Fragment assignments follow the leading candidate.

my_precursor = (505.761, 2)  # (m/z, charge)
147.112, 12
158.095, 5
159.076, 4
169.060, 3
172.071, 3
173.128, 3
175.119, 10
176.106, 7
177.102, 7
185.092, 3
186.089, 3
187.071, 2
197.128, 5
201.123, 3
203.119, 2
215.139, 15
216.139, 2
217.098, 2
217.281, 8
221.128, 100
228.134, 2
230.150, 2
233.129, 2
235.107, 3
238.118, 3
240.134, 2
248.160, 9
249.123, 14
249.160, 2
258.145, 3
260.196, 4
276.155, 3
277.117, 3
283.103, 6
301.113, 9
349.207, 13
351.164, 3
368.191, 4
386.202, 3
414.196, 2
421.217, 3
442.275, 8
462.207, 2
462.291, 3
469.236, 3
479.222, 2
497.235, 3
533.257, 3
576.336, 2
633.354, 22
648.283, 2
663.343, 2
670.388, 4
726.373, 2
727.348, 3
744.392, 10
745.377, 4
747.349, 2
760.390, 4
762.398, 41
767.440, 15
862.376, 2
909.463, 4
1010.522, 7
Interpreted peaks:
- y1 +K, 147.112
- y2 +T, 248.160
- y3 +T, 349.207
- y4 +L, 462.291
- y5 +N, 576.336
- y6 +G, 633.354
- y7 +E, 762.398
- y8 +F, 909.463
- b2 +TF, 249.123
- y2-H2O, 230.150
- y7-H2O, 744.392
- y7-NH3, 745.377
- a2, 221.128
- internal EG-CO, 159.076
- internal EG-H2O, 169.060
- internal GN, 172.071
- internal EG, 187.071
- internal LT-H2O, 197.128
- internal LT, 215.139
- internal NL, 228.134
- internal FE, 277.117
- internal EGN-H2O, 283.103
- internal EGN, 301.113
- internal GNLT, 386.202
- internal EGNL, 414.196
Best match: TFEGNLTTK
Certainty: almost certain
Mods: none | Elemental formula: C44H71N11O16 | Calculated monoisotopic mass: 1009.5080 Da | Share of listed intensity explained: 66% | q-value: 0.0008 | Source protein: Pre-mRNA-processing-splicing factor 8 (PRPF8, Q6P2Q9) | Position in protein: 1793-1801 | Species: Homo sapiens | Neutral mass: 1009.507 Da

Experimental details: The sample under study is from Homo sapiens. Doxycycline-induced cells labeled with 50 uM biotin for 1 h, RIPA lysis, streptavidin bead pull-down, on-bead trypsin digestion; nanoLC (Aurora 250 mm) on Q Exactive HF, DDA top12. Conditions of this sample: material: cells; extract: streptavidin pull-down of biotinylated proteins. The protease used was trypsin. Instrument of acquisition: Q Exactive HF. Multiply charged fragments may be listed at their singly charged m/z, since the data were charge-deconvoluted.